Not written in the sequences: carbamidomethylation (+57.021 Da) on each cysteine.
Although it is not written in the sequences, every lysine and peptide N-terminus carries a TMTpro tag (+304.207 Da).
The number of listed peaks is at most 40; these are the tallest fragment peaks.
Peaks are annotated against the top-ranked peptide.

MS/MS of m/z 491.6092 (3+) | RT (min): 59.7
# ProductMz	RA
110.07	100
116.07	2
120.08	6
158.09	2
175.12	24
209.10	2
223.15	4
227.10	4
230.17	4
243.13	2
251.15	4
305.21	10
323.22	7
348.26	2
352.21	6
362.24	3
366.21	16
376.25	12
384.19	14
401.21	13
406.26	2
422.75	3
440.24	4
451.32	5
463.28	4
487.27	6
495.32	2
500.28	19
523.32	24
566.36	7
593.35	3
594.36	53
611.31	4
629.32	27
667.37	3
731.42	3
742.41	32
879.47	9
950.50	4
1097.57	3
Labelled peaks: y1 = 175.12; y3 = 401.21; y4 = 500.28; y5 = 629.32; y6 = 742.41; y7 = 879.47; y7^2 = 440.24; y8 = 950.50; y9 = 1097.57; b1 = 376.25; b2 = 523.32; b3 = 594.36; b4 = 731.42; b4^2 = 366.21; b5^2 = 422.75; b6^2 = 487.27; y1-NH3 = 158.09; y3-NH3 = 384.19; y5-H2O = 611.31; a1 = 348.26; a2 = 495.32; a3 = 566.36; int(AH) = 209.10; int(HL-CO) = 223.15; int(PE) = 227.10; int(LQ(deam)) = 243.13; int(HL) = 251.15; imm. H = 110.07; imm. F = 120.08; cleaved tag = 305.21
ID: AFAHLQ(deam)VPER
Match confidence: 99%
Mass error: -3.4 ppm
Share of listed intensity explained: 91%
Cleavages seen: 8 of 9
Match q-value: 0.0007
Protein: Basement membrane-specific heparan sulfate proteoglycan core protein (HSPG2, P98160)
Location: 3652-3661
Organism: Homo sapiens
Residues the ladder does not order: P8-E9

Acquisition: The sample comes from Homo sapiens. Protein cleavage by trypsin. These are HCD spectra acquired on Orbitrap Exploris 480.